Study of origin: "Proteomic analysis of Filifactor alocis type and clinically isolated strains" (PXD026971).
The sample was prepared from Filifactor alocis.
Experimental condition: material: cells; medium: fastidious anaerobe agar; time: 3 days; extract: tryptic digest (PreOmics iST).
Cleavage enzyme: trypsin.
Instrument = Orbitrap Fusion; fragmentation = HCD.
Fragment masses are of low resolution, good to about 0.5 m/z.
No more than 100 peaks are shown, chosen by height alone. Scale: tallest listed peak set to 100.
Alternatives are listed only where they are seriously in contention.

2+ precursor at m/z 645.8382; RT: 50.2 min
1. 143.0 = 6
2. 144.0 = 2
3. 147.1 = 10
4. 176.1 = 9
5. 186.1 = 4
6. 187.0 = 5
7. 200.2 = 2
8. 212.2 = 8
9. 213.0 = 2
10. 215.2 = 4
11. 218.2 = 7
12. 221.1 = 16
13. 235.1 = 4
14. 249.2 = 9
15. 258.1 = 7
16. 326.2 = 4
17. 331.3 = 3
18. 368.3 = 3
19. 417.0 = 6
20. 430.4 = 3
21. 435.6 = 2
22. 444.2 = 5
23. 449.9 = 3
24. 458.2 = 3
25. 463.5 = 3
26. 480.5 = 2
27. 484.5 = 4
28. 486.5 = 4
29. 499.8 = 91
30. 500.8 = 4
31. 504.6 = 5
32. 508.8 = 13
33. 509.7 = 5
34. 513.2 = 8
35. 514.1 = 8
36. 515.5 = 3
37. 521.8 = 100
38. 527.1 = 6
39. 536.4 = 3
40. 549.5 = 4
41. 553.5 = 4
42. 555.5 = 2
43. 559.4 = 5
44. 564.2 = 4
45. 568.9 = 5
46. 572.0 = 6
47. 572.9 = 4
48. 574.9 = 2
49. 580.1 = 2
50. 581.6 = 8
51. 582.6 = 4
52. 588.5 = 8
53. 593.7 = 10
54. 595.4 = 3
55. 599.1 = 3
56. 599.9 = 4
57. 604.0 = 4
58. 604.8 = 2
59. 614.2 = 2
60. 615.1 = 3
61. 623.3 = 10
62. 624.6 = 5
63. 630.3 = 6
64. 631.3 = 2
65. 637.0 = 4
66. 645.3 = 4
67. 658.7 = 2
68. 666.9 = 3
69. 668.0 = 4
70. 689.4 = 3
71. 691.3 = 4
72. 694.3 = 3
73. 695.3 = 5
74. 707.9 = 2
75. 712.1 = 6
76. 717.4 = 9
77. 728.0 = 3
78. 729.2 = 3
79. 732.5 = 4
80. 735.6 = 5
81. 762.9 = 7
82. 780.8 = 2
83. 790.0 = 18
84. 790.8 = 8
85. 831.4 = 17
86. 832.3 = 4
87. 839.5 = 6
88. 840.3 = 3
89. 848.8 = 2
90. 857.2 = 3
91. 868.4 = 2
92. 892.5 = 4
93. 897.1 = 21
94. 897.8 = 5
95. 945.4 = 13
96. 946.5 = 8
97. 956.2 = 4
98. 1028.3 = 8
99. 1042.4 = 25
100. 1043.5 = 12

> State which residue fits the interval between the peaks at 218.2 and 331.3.
It works out to 113.1, which fits leucine or isoleucine (L/I) (residue mass 113.1).

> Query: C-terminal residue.
Lysine (K)

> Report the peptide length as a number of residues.
Peptide length = 12 residues.

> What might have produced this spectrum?
FTPNNSADIIAK
Match probability: 0.99

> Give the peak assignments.
147.1 = y1 | 218.2 = y2 | 331.3 = y3 | 444.2 = y4 | 559.4 = y5 | 630.3 = y6 | 717.4 = y7 | 831.4 = y8 | 945.4 = y9 | 1042.4 = y10 | 521.8 = y10++ | 249.2 = b2 | 200.2 = y2-H2O | 221.1 = a2 | 631.3 = y6 13C | 832.3 = y8 13C | 946.5 = y9 13C | 1043.5 = y10 13C

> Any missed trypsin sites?
Zero.

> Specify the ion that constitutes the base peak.
It is y10++ at m/z 521.8: the last 10 residues (PNNSADIIAK), charge 2+.

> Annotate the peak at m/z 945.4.
Ion: y9. m/z: 945.4. Corresponds to the last 9 residues (NNSADIIAK), charge 1+.